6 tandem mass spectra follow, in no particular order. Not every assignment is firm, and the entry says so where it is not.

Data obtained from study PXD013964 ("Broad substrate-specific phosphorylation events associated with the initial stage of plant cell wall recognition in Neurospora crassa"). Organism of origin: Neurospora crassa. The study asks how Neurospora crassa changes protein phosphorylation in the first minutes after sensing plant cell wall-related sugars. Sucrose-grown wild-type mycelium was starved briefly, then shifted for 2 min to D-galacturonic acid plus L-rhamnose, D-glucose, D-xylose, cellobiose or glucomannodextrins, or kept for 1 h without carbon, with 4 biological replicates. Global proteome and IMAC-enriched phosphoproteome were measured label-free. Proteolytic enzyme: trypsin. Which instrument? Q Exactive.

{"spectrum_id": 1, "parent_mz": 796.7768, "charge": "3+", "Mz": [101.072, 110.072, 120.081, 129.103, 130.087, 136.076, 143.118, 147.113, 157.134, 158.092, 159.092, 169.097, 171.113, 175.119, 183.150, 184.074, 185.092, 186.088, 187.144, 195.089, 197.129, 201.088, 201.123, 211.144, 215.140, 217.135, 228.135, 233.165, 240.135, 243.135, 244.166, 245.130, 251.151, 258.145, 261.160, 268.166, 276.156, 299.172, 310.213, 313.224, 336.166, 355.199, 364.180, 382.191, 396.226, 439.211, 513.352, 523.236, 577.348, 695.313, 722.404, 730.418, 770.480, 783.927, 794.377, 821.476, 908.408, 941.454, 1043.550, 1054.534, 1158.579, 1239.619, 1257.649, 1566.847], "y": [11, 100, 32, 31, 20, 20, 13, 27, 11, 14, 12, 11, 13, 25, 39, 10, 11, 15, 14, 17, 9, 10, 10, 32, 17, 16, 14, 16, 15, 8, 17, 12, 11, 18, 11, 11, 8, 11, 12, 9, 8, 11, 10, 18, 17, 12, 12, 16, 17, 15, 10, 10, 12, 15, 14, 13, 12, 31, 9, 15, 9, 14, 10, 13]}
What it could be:
1. MLHGLGLVPIVVDSERNPALEK picked at isotope +1, 0.90
Chemical formula: C106H179N29O31S
Peak annotations:
* 110.072 = immonium H
* 129.103 = y1-H2O
* 130.087 = y1-NH3
* 147.113 = y1
* 217.135 = a2
* 228.135 = int GLG
* 245.130 = b2
* 258.145 = y2-H2O
* 276.156 = y2
* 310.213 = int LVP
* 364.180 = b3-H2O
* 382.191 = b3
* 396.226 = int NPAL
* 439.211 = b4
* 722.404 = b7
* 783.927 = y14^2
* 821.476 = b8
* 1043.550 = y9
* 1158.579 = y10
* 1239.619 = y11-H2O
* 1257.649 = y11
* 1566.847 = y14

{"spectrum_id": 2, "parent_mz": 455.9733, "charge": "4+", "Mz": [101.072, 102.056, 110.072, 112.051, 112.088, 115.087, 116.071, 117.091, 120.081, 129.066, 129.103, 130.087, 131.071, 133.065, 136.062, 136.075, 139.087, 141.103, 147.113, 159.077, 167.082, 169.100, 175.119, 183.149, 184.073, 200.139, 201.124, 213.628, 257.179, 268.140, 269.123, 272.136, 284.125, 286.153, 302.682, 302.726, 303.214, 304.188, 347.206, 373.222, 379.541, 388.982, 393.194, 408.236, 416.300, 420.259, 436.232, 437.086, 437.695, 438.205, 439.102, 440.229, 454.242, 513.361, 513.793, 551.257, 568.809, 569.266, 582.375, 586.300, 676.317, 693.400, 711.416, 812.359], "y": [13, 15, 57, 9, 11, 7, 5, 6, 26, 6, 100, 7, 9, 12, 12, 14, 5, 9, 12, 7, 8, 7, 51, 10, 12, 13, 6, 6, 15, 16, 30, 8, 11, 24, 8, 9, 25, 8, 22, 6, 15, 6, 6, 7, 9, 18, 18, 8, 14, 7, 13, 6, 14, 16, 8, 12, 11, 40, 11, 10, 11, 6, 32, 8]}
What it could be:
1. ERPADQDAKES[Phospho]PIKR picked at isotope +1, 0.99
Chemical formula: C72H123N24O29P
Peak annotations:
* 101.072 = immonium Q
* 102.056 = a1
* 112.088 = immonium R-NH3
* 175.119 = y1
* 200.139 = y3-NH3^2
* 257.179 = y4^2
* 268.140 = b2-H2O
* 269.123 = b2-NH3
* 284.125 = int PAD
* 286.153 = b2
* 303.214 = y2
* 416.300 = y3
* 420.259 = y7-H3PO4^2
* 436.232 = b4-H2O
* 440.229 = int RPAD
* 454.242 = b4
* 551.257 = b5-H2O
* 569.266 = b5
* 582.375 = y5-H3PO4
* 711.416 = y6-H3PO4
* 812.359 = b7

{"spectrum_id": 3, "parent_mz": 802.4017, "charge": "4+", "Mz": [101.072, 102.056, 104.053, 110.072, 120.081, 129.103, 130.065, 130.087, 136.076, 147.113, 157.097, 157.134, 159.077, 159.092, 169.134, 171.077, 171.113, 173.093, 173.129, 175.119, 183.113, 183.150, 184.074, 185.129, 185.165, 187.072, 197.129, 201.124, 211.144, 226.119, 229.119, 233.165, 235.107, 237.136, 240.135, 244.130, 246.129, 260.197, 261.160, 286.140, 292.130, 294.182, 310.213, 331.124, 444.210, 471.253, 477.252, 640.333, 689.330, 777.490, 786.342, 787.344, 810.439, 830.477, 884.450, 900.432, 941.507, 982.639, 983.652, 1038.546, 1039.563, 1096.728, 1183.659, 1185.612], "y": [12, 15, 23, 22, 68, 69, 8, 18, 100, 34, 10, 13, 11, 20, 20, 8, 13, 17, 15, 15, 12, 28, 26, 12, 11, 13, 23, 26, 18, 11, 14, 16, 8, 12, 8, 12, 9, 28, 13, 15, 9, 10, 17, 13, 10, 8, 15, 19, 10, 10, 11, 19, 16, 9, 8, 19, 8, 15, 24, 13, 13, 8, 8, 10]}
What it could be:
1. LSGADPVLGVEMASTGEVASFGVDKYEAYLK picked at isotope +3, 0.90
Chemical formula: C143H223N33O48S
Peak annotations:
* 102.056 = immonium E
* 104.053 = immonium M
* 120.081 = immonium F
* 129.103 = y1-H2O
* 130.087 = y1-NH3
* 136.076 = immonium Y
* 147.113 = y1
* 173.129 = a2
* 183.113 = b2-H2O
* 201.124 = b2
* 240.135 = b3-H2O
* 260.197 = y2
* 286.140 = int GVE
* 292.130 = int SFG
* 310.213 = int PVL
* 331.124 = int SGAD
* 444.210 = b5
* 640.333 = b7
* 810.439 = b9
* 1038.546 = b11
* 1185.612 = y10

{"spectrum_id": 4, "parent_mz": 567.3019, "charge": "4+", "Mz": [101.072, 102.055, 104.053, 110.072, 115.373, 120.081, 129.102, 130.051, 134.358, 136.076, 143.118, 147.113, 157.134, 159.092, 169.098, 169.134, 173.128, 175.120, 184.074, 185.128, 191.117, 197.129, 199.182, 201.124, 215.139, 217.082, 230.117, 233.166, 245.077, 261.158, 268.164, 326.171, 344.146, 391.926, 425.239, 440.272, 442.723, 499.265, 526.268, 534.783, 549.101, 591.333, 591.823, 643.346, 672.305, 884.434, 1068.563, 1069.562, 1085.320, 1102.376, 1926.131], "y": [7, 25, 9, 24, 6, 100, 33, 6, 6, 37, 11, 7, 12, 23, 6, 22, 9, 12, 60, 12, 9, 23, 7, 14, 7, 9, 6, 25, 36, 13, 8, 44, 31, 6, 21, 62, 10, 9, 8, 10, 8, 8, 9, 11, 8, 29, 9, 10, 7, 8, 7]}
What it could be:
1. FAPVEVVDEVIALWE[Methyl]DHRK, 0.25
2. FAPVEVVDEVIALWED[Methyl]HRK, 0.10
The doubt is over which residue is modified.
Peak annotations for the first candidate:
* 102.055 = immonium E
* 110.072 = immonium H
* 120.081 = immonium F
* 129.102 = y1-H2O
* 147.113 = y1
* 159.092 = immonium W
* 191.117 = a2
* 268.164 = int APV
* 326.171 = int PVE
* 344.146 = int VDE
* 425.239 = int PVEV
* 440.272 = y3
* 442.723 = y6^2
* 499.265 = y7^2
* 526.268 = b5-H2O
* 534.783 = y8^2
* 643.346 = b6
* 884.434 = y6
* 1068.563 = y8
* 1069.562 = y8 13C

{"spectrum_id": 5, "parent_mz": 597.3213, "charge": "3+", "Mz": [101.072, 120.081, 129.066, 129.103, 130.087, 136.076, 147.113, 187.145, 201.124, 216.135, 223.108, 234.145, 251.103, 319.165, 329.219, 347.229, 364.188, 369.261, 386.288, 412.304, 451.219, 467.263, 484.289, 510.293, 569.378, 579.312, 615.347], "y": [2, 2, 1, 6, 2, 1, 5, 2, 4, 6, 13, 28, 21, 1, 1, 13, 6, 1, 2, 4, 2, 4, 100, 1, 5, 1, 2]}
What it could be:
1. GAQLIDFSELVPGKEGK picked at isotope +2, 0.50
2. NVDNIFQRIVEDLSK, 0.15
3. GAQ[Deamidated]LIDFSELVPGKEGK picked at isotope +1, 0.05
Peak annotations for the first candidate:
* 101.072 = a2
* 120.081 = immonium F
* 129.066 = b2
* 129.103 = y1-H2O
* 130.087 = y1-NH3
* 147.113 = y1
* 615.347 = y6

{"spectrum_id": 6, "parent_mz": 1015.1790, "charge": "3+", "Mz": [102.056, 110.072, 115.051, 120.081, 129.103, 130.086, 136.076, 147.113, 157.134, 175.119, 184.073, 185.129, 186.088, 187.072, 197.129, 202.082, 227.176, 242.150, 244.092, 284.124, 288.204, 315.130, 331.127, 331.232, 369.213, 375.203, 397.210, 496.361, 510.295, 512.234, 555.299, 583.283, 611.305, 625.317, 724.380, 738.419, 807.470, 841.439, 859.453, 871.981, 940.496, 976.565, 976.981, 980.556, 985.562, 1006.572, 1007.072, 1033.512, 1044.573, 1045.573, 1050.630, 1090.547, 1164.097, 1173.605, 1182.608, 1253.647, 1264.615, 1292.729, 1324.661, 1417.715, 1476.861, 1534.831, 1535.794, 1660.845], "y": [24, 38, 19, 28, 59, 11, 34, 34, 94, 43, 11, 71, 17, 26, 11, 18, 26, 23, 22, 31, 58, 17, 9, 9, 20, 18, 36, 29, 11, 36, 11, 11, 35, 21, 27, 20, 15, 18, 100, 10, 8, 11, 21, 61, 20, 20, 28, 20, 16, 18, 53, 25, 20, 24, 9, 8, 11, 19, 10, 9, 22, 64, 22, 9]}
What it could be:
1. LAGGESSN[Deamidated]FLLYEMLDKEGKPSNETALK picked at isotope +1, 0.45
2. LAGGESSNFLLYEMLDKEGKPSNETALK picked at isotope +2, 0.40
Deamidation and a 13C precursor both add about 1 Da.
Peak annotations for the first candidate:
* 102.056 = immonium E
* 120.081 = immonium F
* 129.103 = y1-H2O
* 130.086 = y1-NH3
* 136.076 = immonium Y
* 147.113 = y1
* 157.134 = a2
* 185.129 = b2
* 186.088 = int AGG
* 242.150 = b3
* 244.092 = int GGE
* 315.130 = int AGGE
* 331.127 = int SNE
* 331.232 = y3
* 841.439 = y8-H2O
* 859.453 = y8
* 976.981 = y17^2
* 1033.512 = y18^2
* 1044.573 = y10
* 1045.573 = y10 13C
* 1090.547 = b11
* 1173.605 = y11
* 1264.615 = y22^2
* 1660.845 = y15